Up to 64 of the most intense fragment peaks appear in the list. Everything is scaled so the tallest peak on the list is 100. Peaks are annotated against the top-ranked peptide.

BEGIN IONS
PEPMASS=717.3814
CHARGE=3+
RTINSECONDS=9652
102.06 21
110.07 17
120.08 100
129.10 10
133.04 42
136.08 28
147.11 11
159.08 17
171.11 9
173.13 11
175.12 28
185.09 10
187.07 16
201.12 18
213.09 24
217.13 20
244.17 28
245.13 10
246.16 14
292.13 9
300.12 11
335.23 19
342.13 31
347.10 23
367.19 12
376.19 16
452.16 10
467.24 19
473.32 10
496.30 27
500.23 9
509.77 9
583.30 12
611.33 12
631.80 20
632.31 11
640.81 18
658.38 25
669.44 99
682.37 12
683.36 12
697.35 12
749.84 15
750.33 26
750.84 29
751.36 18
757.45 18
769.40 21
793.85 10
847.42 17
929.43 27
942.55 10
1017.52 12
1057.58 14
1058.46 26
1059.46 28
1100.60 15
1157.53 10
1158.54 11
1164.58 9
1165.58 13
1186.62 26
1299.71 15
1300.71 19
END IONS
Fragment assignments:
m/z 147.11: y1
m/z 244.17: y2
m/z 658.38: y6
m/z 757.45: y7
m/z 1100.60: y10
m/z 1300.71: y12
m/z 376.19: b6 2+
m/z 1165.58: b10
m/z 583.30: b10 2+
m/z 640.81: b11 2+
m/z 697.35: b12 2+
m/z 129.10: y1-H2O
m/z 367.19: b6-H2O 2+
m/z 467.24: b8-H2O 2+
m/z 631.80: b11-H2O 2+
m/z 102.06: a1
m/z 110.07: Imm-H
Matches:
1) EK(cam)GLEHVTVDDLVAEITPK - 0.50
2) EKGLEH(cam)VTVDDLVAEITPK - 0.20
3) E(cam)KGLEHVTVDDLVAEITPK - 0.10
Same sequence; the site is what is uncertain.
Observed mass: 2149.122 Da

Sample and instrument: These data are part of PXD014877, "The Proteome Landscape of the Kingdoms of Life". Recorded for this sample: organism: Gallus gallus; fraction: high-pH fraction 7. Digestion of the proteins employed trypsin. Acquired on Q Exactive with HCD.